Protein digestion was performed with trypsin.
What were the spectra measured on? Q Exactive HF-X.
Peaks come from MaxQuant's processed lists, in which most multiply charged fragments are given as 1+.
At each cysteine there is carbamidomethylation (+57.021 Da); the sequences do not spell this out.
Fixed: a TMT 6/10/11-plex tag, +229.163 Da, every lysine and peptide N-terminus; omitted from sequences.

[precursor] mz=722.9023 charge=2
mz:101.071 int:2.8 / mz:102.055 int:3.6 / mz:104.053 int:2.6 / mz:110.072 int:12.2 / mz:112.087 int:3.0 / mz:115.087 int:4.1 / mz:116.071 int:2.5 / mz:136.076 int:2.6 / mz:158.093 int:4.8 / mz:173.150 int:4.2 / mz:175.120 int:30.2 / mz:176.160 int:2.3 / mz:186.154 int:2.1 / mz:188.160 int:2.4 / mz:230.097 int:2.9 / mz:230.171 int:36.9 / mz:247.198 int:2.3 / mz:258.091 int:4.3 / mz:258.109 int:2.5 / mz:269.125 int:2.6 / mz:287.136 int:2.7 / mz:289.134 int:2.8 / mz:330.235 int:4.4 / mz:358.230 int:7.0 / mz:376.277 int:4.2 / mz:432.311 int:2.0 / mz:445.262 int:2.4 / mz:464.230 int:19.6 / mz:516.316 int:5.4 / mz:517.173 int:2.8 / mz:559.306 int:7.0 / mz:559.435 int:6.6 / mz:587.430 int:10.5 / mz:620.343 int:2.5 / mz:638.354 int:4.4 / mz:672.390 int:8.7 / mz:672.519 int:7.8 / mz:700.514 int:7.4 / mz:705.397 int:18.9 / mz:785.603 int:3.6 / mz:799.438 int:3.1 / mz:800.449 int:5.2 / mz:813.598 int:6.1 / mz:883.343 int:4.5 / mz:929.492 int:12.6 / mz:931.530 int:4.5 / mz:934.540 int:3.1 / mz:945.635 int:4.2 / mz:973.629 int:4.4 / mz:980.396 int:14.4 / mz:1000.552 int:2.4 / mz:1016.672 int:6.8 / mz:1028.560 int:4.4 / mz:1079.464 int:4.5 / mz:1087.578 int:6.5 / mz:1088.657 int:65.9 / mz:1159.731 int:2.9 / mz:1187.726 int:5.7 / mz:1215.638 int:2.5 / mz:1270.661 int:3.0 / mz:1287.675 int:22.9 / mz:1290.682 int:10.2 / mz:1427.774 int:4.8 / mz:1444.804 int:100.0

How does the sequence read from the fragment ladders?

Charge 2+ and m/z 722.9023 put the neutral mass of the precursor at 1443.790 Da.

From a start of water plus a proton (19.018), the y ions read from the C-terminal end:
y1 175.120: +156.102 = R
y? 516.316: +341.196 = an unresolved gap
y? 1000.552: +484.236 = an unresolved gap
y? 1087.578: +87.026 = S
How far from the last y ion to MH+? 357.22 = Q with the terminal +229.16

b series | from N-terminus | start H+ (1.007):
b1 358.230: +357.223 = Q with the terminal +229.16
b2 445.262: +87.032 = S
b3 559.306: +114.044 = N
b4 672.390: +113.084 = L/I
b5 800.449: +128.059 = Q
b6 929.492: +129.043 = E
b7 1028.560: +99.068 = V
End of the b ladder to MH+ - H2O: 398.23 = an unresolved gap

b 1028.560 plus y 175.120 differs from the neutral mass plus two protons by 242.12 = a mass that would fit E + L/I

Result: QSNLQEV[242.12 Da]R, incomplete where a mass is shown. Mass does not tell L from I, so L stands for either.

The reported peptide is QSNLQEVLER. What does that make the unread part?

- LE: calculated 242.127, observed 242.12
Total: 1443.788 Da calculated, 1443.790 Da from the precursor.

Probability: 0.99
Ions assigned:
101.071	Imm-Q
102.055	Imm-E
112.087	Imm-R-NH3
158.093	y1-NH3
175.120	y1
230.171	whole tag
287.136	y2-NH3
330.235	a1
358.230	b1
445.262	b2
516.316	y4
559.306	b3
672.390	b4
800.449	b5
929.492	b6
1000.552	y8
1028.560	b7
1087.578	y9
1444.804	precursor